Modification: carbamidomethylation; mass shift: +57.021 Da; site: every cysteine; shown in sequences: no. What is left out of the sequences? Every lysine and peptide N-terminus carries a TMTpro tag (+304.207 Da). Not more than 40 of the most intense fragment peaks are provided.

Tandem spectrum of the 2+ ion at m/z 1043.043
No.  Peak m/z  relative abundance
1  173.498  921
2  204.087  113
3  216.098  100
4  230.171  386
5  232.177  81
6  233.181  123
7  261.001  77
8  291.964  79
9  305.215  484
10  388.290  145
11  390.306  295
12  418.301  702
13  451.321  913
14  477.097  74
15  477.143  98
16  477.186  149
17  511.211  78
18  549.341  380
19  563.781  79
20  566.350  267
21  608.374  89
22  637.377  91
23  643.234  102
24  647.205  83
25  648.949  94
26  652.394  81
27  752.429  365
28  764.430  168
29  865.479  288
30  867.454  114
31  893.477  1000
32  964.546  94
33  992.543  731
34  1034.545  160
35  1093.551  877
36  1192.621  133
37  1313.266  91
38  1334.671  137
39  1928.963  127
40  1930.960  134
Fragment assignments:
- y1+ +K, 451.321
- y2+ +D, 566.350
- y3+ +W, 752.429
- y4+ +D, 867.454
- y6+ +PE, 1093.551
- y7+ +V, 1192.621
- b1+ +L, 418.301
- b2+ +M, 549.341
- b4+ +SQ, 764.430
- b5+ +E, 893.477
- b6+ +V, 992.543
- a1+, 390.306
- a3+, 608.374
- a5+, 865.479
- a6+, 964.546
- internal SQ, 216.098
- internal PEDWD, 643.234
- cleaved tag, 305.215
Best match: LMSQEVPEDWDK
Confidence: 99%
Other possibilities: none close
Mods: only the fixed ones; Theoretical neutral mass: 2084.0745 Da; Explained intensity: 68%; Protein: Protein disulfide-isomerase (P4hb, P09103); Neutral mass: 2084.071 Da; Order taken from the database: S3-Q4, P7-E8

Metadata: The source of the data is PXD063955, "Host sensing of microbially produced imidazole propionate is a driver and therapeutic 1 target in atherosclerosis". Taxonomy: Mus musculus. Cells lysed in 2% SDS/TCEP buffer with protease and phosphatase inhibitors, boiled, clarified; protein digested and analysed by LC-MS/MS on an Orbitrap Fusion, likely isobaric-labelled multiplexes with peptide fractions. Digestion enzyme: trypsin. Recorded with HCD fragmentation (instrument: Orbitrap Fusion).